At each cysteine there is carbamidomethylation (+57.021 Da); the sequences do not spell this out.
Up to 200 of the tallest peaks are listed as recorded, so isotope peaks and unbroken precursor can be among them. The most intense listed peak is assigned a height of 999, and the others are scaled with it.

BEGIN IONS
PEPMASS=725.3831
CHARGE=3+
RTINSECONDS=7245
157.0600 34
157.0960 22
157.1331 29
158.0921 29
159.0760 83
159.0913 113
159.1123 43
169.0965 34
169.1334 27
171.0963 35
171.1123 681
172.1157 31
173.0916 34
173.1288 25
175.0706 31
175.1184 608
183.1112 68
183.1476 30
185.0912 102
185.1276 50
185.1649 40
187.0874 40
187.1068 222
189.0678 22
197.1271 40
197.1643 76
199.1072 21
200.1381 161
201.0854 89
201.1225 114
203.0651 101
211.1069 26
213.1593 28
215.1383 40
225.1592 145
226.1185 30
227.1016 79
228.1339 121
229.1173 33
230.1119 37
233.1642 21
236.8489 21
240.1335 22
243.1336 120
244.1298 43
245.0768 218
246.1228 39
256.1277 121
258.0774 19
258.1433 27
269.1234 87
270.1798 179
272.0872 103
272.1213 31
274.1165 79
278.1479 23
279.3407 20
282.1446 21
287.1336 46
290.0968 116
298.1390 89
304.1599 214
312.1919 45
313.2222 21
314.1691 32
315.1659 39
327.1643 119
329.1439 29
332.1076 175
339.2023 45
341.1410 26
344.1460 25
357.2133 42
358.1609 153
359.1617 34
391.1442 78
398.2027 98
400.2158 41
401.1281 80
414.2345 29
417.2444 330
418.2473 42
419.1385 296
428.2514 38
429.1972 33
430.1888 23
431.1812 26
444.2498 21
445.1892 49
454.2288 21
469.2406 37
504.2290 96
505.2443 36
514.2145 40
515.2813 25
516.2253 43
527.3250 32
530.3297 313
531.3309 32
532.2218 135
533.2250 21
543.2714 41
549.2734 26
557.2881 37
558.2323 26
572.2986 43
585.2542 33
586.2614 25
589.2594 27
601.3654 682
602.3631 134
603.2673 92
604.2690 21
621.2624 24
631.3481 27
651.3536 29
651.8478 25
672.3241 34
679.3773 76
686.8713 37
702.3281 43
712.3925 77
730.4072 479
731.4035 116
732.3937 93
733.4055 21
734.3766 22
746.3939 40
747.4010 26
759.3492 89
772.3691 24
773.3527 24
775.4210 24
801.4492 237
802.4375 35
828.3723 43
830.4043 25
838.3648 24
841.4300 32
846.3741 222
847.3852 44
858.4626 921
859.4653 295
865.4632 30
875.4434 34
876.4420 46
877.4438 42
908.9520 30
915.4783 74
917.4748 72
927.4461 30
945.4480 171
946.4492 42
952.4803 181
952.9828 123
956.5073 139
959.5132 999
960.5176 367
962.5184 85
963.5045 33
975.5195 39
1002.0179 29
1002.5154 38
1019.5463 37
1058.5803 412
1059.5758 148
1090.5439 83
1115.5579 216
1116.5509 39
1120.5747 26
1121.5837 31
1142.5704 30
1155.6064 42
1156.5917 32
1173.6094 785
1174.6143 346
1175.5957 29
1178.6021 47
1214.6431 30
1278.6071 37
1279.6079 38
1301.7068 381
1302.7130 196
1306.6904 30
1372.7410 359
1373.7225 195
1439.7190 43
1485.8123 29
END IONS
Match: GLVSSDELAKDVTGAEALLER picked at isotope +1 90%
Elemental formula: C92H157N25O35
Calculated monoisotopic mass: 2172.1274 Da
Bond coverage: 17 of 20
Observed mass: 2173.127 Da (M+1 peak)
Order not shown by the fragments: G1-L2, S5-E7
Matched peaks:
y9: 959.5132
y8: 858.4626
y11: 1173.6094
y5: 601.3654
b2: 171.1123
y1: 175.1184
y6: 730.4072
y10: 1058.5803
y12: 1301.7068
y9 M+1: 960.5176
y13: 1372.7410
y11 M+1: 1174.6143
y3: 417.2444
y4: 530.3297
SSDE internal: 419.1385
y8 M+1: 859.4653
y7: 801.4492
VS internal: 187.1068
DE internal: 245.0768
b11: 1115.5579
y2: 304.1599
y12 M+1: 1302.7130
y18^2: 952.4803
b3: 270.1798
SDE internal: 332.1076
AK internal: 200.1381
DEL internal: 358.1609
y10 M+1: 1059.5758
y5 M+1: 602.3631
y18^2 M+1: 952.9828
EL internal: 243.1336
SSD internal: 290.0968
VT internal: 201.1225
SSD-H2O internal: 272.0872
SD internal: 203.0651
AE internal: 201.0854
TG internal: 159.0760
y6-H2O: 712.3925
VT-H2O internal: 183.1112
LA internal: 185.1276
SDEL internal: 445.1892
y2-NH3: 287.1336
b4-H2O: 339.2023
KD internal: 244.1298
VS-CO internal: 159.1123
y11-H2O: 1155.6064
y3 M+1: 418.2473
b4: 357.2133
y3-NH3: 400.2158
EL-CO internal: 215.1383
LV-CO internal: 185.1649
AKD internal: 315.1659
y19^2 M+1: 1002.5154
LAKD internal: 428.2514
TGA internal: 230.1119
y13^2: 686.8713
SS-H2O internal: 157.0600
VS-H2O internal: 169.0965
AE-CO internal: 173.0916
DEL internal M+1: 359.1617
DELA internal: 429.1972
y11-NH3: 1156.5917
y4 M+1: 531.3309
ELA internal: 314.1691
SS internal: 175.0706
AEA internal: 272.1213
b2 M+1: 172.1157
y19^2: 1002.0179
LA-CO internal: 157.1331
y1-NH3: 158.0921
AKDV internal: 414.2345
y14: 1485.8123
GAEA internal: 329.1439
y12^2: 651.3536
LV internal: 213.1593
VTG internal: 258.1433
b11-H2O^2: 549.2734
VT-CO internal: 173.1288
VTG-H2O internal: 240.1335
LAK internal: 313.2222

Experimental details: The sample was sourced from Felis catus. Sample details: material: brain tissue; health: healthy. Protein digestion was performed with trypsin. The peptide ions were fragmented by HCD; the mass spectrometer was Q Exactive HF.